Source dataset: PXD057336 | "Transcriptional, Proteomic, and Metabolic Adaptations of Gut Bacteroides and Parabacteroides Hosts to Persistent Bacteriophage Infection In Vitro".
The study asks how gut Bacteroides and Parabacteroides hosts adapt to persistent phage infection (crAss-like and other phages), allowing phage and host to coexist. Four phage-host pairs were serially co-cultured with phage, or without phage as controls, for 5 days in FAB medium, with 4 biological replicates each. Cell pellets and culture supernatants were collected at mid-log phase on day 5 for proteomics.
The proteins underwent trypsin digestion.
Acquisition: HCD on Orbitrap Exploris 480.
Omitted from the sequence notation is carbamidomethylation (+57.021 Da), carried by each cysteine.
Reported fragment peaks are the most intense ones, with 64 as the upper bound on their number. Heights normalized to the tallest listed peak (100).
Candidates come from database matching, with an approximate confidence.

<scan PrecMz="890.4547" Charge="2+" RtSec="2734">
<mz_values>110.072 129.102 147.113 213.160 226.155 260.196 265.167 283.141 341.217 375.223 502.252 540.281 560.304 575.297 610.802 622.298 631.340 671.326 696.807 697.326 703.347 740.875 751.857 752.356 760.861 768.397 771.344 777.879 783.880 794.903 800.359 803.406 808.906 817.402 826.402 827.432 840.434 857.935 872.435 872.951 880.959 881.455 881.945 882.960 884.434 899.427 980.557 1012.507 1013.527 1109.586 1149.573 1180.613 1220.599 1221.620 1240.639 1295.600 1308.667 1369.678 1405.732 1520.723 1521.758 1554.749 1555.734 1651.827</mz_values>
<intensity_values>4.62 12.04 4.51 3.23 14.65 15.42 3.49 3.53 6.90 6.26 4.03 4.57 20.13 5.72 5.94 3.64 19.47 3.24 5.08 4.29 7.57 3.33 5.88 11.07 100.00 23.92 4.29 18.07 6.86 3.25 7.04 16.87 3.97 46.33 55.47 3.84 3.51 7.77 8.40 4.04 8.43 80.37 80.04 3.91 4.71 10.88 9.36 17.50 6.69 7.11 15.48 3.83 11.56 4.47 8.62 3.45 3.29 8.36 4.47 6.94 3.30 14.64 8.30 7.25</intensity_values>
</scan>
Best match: KPGQEMEVIHAGQDIK (0.99)
Elemental formula: C76H126N22O25S | Calculated mass: 1778.8985 Da | Matched intensity: 83% | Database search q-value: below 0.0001 | Precursor neutral mass: 1778.895 Da
What each peak is: 110.072 = Imm-H, 129.102 = y(1)-H2O, 147.113 = y(1), 213.160 = internal VI, 226.155 = b(2), 260.196 = y(2), 265.167 = b(3)-H2O, 283.141 = internal PGQ, 375.223 = y(3), 540.281 = b(5), 560.304 = y(5), 575.297 = b(10)(2+), 610.802 = b(11)(2+), 631.340 = y(6), 671.326 = b(6), 703.347 = b(13)(2+), 751.857 = b(14)-H2O(2+), 752.356 = b(14)-NH3(2+), 760.861 = b(14)(2+), 768.397 = y(7), 777.879 = y(14)(2+), 800.359 = b(7), 808.906 = b(15)-NH3(2+), 817.402 = b(15)(2+), 826.402 = y(15)(2+), 881.455 = prec-H2O(2+), 881.945 = prec-NH3(2+), 899.427 = b(8), 980.557 = y(9), 1012.507 = b(9), 1109.586 = y(10), 1149.573 = b(10), 1220.599 = b(11), 1240.639 = y(11), 1369.678 = y(12), 1520.723 = b(14), 1554.749 = y(14), 1651.827 = y(15)